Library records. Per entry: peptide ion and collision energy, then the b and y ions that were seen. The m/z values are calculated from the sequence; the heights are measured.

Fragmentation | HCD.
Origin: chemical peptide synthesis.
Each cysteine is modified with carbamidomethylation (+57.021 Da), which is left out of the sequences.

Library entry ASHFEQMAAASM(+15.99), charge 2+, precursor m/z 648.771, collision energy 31
159.0764=2 b2
166.0532=65 y1
253.0853=100 y2
296.1353=12 b3
324.1224=22 y3
395.1595=10 y4
416.1763=5 b7++
443.2037=11 b4
451.6949=12 b8++
466.1966=4 y5
487.2134=6 b9++
566.2480=2 b11++
572.2463=13 b5
700.3049=20 b6
831.3454=25 b7
902.3825=36 b8
973.4196=38 b9
1044.4568=23 b10
1131.4888=5 b11

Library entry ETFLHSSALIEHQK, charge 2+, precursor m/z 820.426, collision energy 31
147.1128=8 y1
231.0975=21 b2
275.1714=32 y2
378.1660=46 b3
412.2303=52 y3
463.2587=6 y8++
491.2500=6 b4
541.2729=37 y4
575.3042=60 y10++
614.8140=3 b11++
628.3090=33 b5
631.8462=18 y11++
654.3569=20 y5
683.3435=19 b12++
705.3804=15 y12++
715.3409=17 b6
747.3728=21 b13++
755.9042=7 y13++
767.4410=12 y6
838.4781=15 y7
873.4101=18 b8
925.5101=41 y8
986.4942=23 b9
1012.5422=100 y9
1099.5782=18 b10
1149.6011=75 y10
1228.6208=29 b11
1262.6852=10 y11
1365.6797=7 b12

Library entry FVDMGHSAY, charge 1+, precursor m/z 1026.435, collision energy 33
182.0812=9 y1
247.1441=15 b2
340.1503=4 y3
362.1711=55 b3
477.2092=76 y4
493.2115=4 b4
534.2307=42 y5
550.2330=14 b5
665.2712=25 y6
687.2919=100 b6
774.3239=84 b7
780.2981=26 y7
845.3610=33 b8
879.3665=4 y8

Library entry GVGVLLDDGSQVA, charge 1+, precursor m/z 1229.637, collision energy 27
157.0972=6 b2
214.1186=15 b3
313.1870=57 b4
317.1819=13 y3
426.2711=97 b5
461.2354=4 y5
539.3552=64 b6
576.2624=9 y6
654.3821=61 b7
691.2893=27 y7
769.4091=55 b8
804.3734=45 y8
826.4305=28 b9
913.4625=43 b10
917.4575=29 y9
1041.5211=94 b11
1073.5474=15 y11
1140.5895=100 b12

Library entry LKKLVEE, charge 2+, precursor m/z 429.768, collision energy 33
148.0604=100 y1
242.1863=25 b2
356.2418=8 b6++
370.2813=13 b3
373.2263=8 y6++
483.3653=9 b4
617.3505=58 y5
745.4454=52 y6